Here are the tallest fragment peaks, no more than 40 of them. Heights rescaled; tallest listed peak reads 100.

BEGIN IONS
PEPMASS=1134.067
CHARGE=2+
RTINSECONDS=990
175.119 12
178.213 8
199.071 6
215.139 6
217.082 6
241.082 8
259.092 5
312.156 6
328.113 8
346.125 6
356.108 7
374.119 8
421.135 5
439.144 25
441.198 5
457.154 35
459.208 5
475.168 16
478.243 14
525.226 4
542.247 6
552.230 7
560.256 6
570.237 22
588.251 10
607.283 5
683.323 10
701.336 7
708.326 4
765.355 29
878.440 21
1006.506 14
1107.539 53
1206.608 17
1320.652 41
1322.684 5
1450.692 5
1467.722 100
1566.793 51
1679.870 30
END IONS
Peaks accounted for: 175.119: y_1 +R, 478.243: y_4 +ATM, 607.283: y_5 +E, 708.326: y_6 +T, 765.355: y_7 +G, 878.440: y_8 +L, 1006.506: y_9 +Q, 1107.539: y_10 +T, 1206.608: y_11 +V, 1320.652: y_12 +N, 1467.722: y_13 +F, 1566.793: y_14 +V, 1679.870: y_15 +L, 259.092: b_2 +EE, 374.119: b_3 +D, 475.168: b_4 +T, 588.251: b_5 +I, 701.336: b_6 +L, 1450.692: y_13-NH3, 241.082: b_2-H2O, 356.108: b_3-H2O, 457.154: b_4-H2O, 570.237: b_5-H2O, 683.323: b_6-H2O, 346.125: a_3, 560.256: a_5, 199.071: internal DT-H2O, 215.139: internal TI, 217.082: internal DT, 459.208: internal EDTI
Candidate: EEDTILVFNVTQLGTEATMR
Certainty: 99%
Other candidates: none in contention
Molecular formula: C97H159N25O35S
Calculated monoisotopic mass: 2266.1151 Da
Explained intensity: 88%
Observed mass: 2266.119 Da
Order taken from the database: A17-M19

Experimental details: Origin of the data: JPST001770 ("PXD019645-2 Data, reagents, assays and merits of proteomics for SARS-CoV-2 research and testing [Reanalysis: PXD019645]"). The protease used was trypsin. The mass spectrometer used for acquisition was Orbitrap Fusion Lumos.